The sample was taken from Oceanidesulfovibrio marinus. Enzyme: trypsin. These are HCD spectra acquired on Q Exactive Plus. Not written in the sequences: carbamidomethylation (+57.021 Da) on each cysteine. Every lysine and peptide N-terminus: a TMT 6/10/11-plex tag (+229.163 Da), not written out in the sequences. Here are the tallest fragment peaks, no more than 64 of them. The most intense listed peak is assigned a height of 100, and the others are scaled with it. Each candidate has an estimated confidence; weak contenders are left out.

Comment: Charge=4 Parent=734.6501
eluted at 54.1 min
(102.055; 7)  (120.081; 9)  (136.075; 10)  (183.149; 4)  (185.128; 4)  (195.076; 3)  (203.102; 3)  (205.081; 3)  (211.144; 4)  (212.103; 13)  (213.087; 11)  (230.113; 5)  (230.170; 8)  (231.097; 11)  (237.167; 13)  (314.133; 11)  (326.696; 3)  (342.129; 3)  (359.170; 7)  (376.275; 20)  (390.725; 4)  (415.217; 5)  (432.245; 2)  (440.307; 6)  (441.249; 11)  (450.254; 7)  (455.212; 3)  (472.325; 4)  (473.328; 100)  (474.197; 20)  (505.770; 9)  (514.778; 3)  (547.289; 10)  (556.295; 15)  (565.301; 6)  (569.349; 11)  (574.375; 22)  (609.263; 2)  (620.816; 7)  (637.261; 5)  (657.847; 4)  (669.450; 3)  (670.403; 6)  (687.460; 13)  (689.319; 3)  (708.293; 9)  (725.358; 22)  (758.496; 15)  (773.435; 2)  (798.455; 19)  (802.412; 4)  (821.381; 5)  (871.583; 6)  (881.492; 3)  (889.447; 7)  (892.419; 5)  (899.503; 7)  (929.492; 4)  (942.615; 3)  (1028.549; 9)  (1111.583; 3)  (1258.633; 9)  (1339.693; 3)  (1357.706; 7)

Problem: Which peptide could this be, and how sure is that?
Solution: PIETQTETEVPNFDYAIALTPK
Estimated confidence: very strong, 99%

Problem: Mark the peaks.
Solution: imm(E) at 102.06, imm(F) at 120.08, imm(Y) at 136.08, internal-AI at 185.13, internal-ET-CO at 203.10, internal-PN at 212.10, internal-ET-H2O at 213.09, internal-TQ at 230.11, whole tag at 230.17, internal-ET at 231.10, y2²⁺ at 237.17, internal-PNF at 359.17, y1 at 376.28, b2 at 440.31, y2 at 473.33, internal-PNFD at 474.20, b3 at 569.35, y3 at 574.38, internal-PNFDY at 637.26, y4-H2O at 669.45, b4 at 670.40, y4 at 687.46, internal-PNFDYA at 708.29, y5 at 758.50, b5 at 798.46, y6 at 871.58, b6-H2O at 881.49, b6 at 899.50, y7 at 942.62, b7 at 1028.55, b8-H2O at 1111.58, b9 at 1258.63, b10-H2O at 1339.69, b10 at 1357.71

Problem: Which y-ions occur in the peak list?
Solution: y1, y2, y3, y4, y5, y6 and y7.

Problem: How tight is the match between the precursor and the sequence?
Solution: The theoretical value, m/z 734.6481, yields a relative error of +2.8 ppm.